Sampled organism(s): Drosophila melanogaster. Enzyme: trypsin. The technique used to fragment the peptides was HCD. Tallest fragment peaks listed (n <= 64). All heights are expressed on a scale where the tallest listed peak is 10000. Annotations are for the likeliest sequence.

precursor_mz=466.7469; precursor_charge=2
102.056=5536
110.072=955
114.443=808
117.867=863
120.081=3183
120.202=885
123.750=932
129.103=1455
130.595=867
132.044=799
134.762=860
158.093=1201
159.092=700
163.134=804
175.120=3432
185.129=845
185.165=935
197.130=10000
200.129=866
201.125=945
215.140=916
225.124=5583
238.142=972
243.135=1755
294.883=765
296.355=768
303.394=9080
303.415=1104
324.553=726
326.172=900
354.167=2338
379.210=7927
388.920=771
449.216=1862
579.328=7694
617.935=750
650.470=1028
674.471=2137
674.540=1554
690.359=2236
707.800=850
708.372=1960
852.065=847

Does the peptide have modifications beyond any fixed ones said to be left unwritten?
The answer is yes: cyclisation to pyroglutamate on the N-terminus.

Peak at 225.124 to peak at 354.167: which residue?
gap=129.043; residue=glutamate (E); residue mass=129.043

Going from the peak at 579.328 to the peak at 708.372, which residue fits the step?
The residue mass of glutamate (E) is 129.043, which matches the gap of 129.044.

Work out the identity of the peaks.
y1 175.120; y3 379.210; y5 579.328; y6 708.372; b2 225.124; b3 354.167; y1-NH3 158.093; y4-NH3 449.216; y6-H2O 690.359; a2 197.130; a3 326.172; int. LS 201.125; int. LE-CO 215.140; int. LE 243.135; immonium E 102.056; immonium F 120.081

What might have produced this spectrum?
(-17.03)-QLELSGFR (confidence 0.95)

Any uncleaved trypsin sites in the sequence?
Zero missed sites.

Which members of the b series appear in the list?
b2 and b3.

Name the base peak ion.
The ion at m/z 197.130 is a2, corresponding to the first 2 residues (QL), charge 1+, minus CO.

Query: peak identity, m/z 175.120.
m/z 175.120 corresponds to y1, i.e. the last residue (R), charge 1+.